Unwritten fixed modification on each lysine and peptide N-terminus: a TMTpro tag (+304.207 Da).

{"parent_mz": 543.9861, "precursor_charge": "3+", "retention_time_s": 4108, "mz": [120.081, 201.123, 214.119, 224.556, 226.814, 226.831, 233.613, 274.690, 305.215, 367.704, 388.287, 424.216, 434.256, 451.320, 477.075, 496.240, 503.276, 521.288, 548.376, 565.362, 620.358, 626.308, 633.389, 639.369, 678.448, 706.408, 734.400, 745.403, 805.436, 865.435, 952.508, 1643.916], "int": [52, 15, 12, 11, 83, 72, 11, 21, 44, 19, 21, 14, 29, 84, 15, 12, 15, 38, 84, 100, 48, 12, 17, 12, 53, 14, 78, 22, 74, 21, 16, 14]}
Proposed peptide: ESVNAFLNK (0.99)
Modifications: only the fixed ones
Chemical formula: C61[13C]14H122N14[15N]4O21
Calculated monoisotopic mass: 1628.9383 Da
Precursor mass error: -1.1 ppm
Share of listed intensity explained: 58%
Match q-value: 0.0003
Source protein: Acetylornithine/succinyldiaminopimelate aminotransferase (argD, Q6MRF9)
Position in protein: 404-412
Species: Bdellovibrio bacteriovorus
Precursor neutral mass: 1628.936 Da
Assignments: imm(F) 120.081; internal VN 214.119; cleaved tag 305.215; b_1+ 434.256; y_1+ 451.320; b_2-H2O+ 503.276; b_2+ 521.288; y_2+ 565.362; b_3+ 620.358; y_3+ 678.448; a_4+ 706.408; b_4+ 734.400; b_5+ 805.436; b_6+ 952.508

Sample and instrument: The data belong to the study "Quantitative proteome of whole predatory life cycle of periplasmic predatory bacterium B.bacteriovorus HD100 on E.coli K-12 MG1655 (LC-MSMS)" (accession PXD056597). Sample source (organism): Bdellovibrio bacteriovorus HD100. The sample: strain: HD100 and K-12 MG1655; material: cell pellet; genotype: wild type; medium: Ca/HEPES buffer. Cleaved with trypsin. Instrument used: Orbitrap Fusion Lumos.